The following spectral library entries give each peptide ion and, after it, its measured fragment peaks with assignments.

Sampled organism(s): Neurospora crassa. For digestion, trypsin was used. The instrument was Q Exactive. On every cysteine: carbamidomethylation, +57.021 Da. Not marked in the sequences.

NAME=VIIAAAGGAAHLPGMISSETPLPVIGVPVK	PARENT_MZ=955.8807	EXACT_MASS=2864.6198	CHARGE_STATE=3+
[1330.738, 10] = b15
[1120.722, 10]
[1119.698, 14]
[1118.578, 10]
[1045.619, 26] = b12
[1018.666, 64] = y10
[1001.454, 12]
[932.531, 19] = b11
[833.461, 14]
[808.529, 59] = y8
[803.435, 14]
[720.379, 27]
[676.438, 22]
[649.345, 19]
[648.440, 11]
[612.410, 19] = y6
[607.295, 9]
[578.302, 21]
[577.371, 21] = internal-PLPVIG
[539.355, 9] = b6
[536.254, 8]
[520.349, 9] = internal-PLPVI
[507.268, 25]
[499.326, 26] = y5
[479.273, 10]
[468.321, 15] = b5
[466.302, 30] = internal-PVIGV
[450.243, 8]
[438.307, 12]
[426.271, 23]
[423.297, 8] = internal-LPVI
[407.266, 21] = internal-PLPV
[404.767, 14] = y8++
[399.201, 9]
[397.282, 23] = b4
[394.182, 10]
[369.248, 9] = internal-IIAA
[367.234, 29] = internal-PVIG
[355.234, 34]
[343.234, 96] = y3
[334.140, 8]
[327.241, 15]
[327.201, 13] = internal-IAAA
[326.244, 38] = b3
[313.188, 11]
[310.212, 18] = internal-LPV
[298.211, 10] = internal-IIA
[284.196, 13]
[256.166, 20] = internal-IAA
[244.165, 17]
[242.150, 13]
[213.160, 100] = b2
[211.144, 18] = internal-LP
[199.181, 8]
[197.129, 40] = internal-PV
[185.165, 78] = a2
[185.129, 16] = internal-IA
[183.149, 26] = internal-LP-CO
[169.133, 41] = internal-PV-CO
[147.113, 28] = y1
[130.086, 10] = y1-NH3
[129.102, 16] = y1-H2O
[120.081, 21]
[110.072, 14] = imm(H)
How sure: firm

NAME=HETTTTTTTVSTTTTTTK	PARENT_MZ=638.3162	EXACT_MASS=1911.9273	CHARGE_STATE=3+
[1040.532, 11]
[956.430, 22] = b9-H2O
[939.506, 21] = y9
[938.423, 23]
[912.402, 5]
[855.373, 17]
[840.429, 100] = y8
[837.369, 11]
[822.407, 14]
[804.410, 13]
[787.369, 5]
[772.346, 23] = b7
[754.338, 13] = b7-H2O
[753.399, 32] = y7
[736.319, 17]
[671.298, 20] = b6
[653.279, 38]
[652.351, 32] = y6
[635.275, 17]
[570.252, 21] = b5
[552.239, 25] = b5-H2O
[551.300, 23] = y5
[539.247, 5]
[534.229, 14]
[506.248, 5]
[478.721, 18] = b9-H2O++
[469.715, 30]
[469.203, 12] = b4
[460.708, 13]
[452.204, 13]
[451.704, 11]
[451.192, 13] = b4-H2O
[450.256, 26] = y4
[438.198, 12]
[428.196, 18] = b8-H2O++
[419.191, 27]
[410.183, 11]
[387.186, 12]
[377.673, 31] = b7-H2O++
[373.174, 5]
[368.666, 15]
[368.156, 10] = b3
[355.163, 11]
[349.208, 24] = y3
[327.147, 20] = b6-H2O++
[318.143, 21]
[286.139, 20]
[268.131, 24]
[267.109, 42] = b2
[249.098, 18] = b2-H2O
[248.161, 18] = y2
[239.114, 13] = a2
[221.104, 6]
[203.103, 16] = internal-TT
[185.092, 63] = internal-TT-H2O
[175.107, 14] = y3++
[173.128, 18]
[167.082, 29]
[157.097, 10]
[147.113, 16] = y1
[139.087, 10]
[130.086, 14] = y1-NH3
[129.102, 22] = y1-H2O
[110.072, 60] = imm(H)
How sure: firm

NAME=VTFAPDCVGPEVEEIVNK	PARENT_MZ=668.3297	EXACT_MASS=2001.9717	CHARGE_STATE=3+
[1221.581, 10]
[1124.545, 58]
[1123.539, 49]
[1113.561, 13] = y10
[987.512, 9]
[976.472, 72]
[863.387, 67]
[833.452, 10]
[830.452, 12] = y7
[734.346, 48]
[731.398, 15] = y6
[702.419, 16]
[611.299, 10]
[610.798, 9]
[605.305, 55]
[584.254, 9] = internal-PEVEE
[528.779, 9] = y9++
[473.305, 10] = y4
[472.186, 11] = internal-PDCV
[444.189, 9]
[419.238, 56]
[402.212, 24]
[381.175, 10]
[373.117, 32] = internal-PDC
[360.224, 18] = y3
[358.212, 41]
[330.182, 20] = b3-H2O
[326.170, 11] = internal-PEV
[285.156, 8]
[284.124, 19] = internal-APD
[282.108, 11]
[263.137, 8]
[261.156, 37] = y2
[259.091, 9]
[249.159, 13]
[248.159, 8]
[245.128, 82]
[233.164, 26]
[229.119, 8]
[227.102, 18]
[226.117, 10]
[217.133, 78]
[215.138, 13]
[213.087, 16]
[211.144, 49]
[201.123, 24] = b2
[199.107, 15]
[191.117, 8]
[185.165, 20]
[183.149, 35]
[183.113, 11] = b2-H2O
[175.119, 28]
[173.128, 25] = a2
[155.081, 12]
[147.113, 19] = y1
[136.076, 24]
[133.043, 10] = imm(C(cam))
[130.086, 9] = y1-NH3
[129.102, 26] = y1-H2O
[128.107, 9]
[127.087, 16]
[120.081, 100] = imm(F)
[116.071, 9]
[110.071, 8]
How sure: firm

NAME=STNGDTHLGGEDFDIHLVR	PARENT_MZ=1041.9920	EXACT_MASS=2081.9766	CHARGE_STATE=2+
[1507.741, 6]
[1446.548, 6]
[1372.684, 7]
[1370.702, 41] = y12
[1257.620, 100] = y11
[1240.595, 4] = y11-NH3
[1239.614, 4] = y11-H2O
[1200.598, 19] = y10
[1083.514, 2]
[1033.471, 5] = precursor-NH3++
[1032.977, 2] = precursor-H2O++
[1015.526, 4]
[1014.537, 11] = y8
[984.429, 5]
[899.508, 24] = y7
[883.385, 2] = b9
[871.360, 3]
[848.857, 2] = b16++
[826.367, 15] = b8
[809.349, 5] = b8-NH3
[808.349, 4] = b8-H2O
[804.914, 8] = y14++
[798.374, 11] = a8
[790.342, 2]
[754.885, 8] = y13++ isotope
[754.377, 6] = y13++
[752.436, 6] = y6
[735.421, 2] = y6-NH3
[713.284, 26] = b7
[695.272, 18] = b7-H2O
[685.289, 27] = a7
[677.262, 6]
[668.264, 5]
[667.277, 9]
[649.264, 2]
[637.413, 68] = y5
[620.388, 2] = y5-NH3
[576.223, 7] = b6
[558.215, 2] = b6-H2O
[541.189, 2]
[540.199, 2]
[524.330, 23] = y4
[524.256, 2]
[508.179, 2]
[507.304, 4] = y4-NH3
[475.177, 2] = b5
[411.161, 5] = internal-GDTH
[388.143, 4] = internal-TNGD
[387.271, 12] = y3
[364.233, 6] = internal-IHL
[360.151, 2] = b4
[352.197, 9] = internal-THL
[287.098, 5] = internal-NGD
[274.187, 11] = y2
[251.150, 17] = internal-HL
[239.114, 18] = internal-TH
[223.155, 12] = internal-HL-CO
[221.104, 2] = internal-TH-H2O
[211.119, 2] = internal-TH-CO
[195.087, 4]
[189.086, 4] = b2
[175.119, 33] = y1
[172.072, 2] = internal-NG
[110.072, 36] = imm(H)
How sure: firm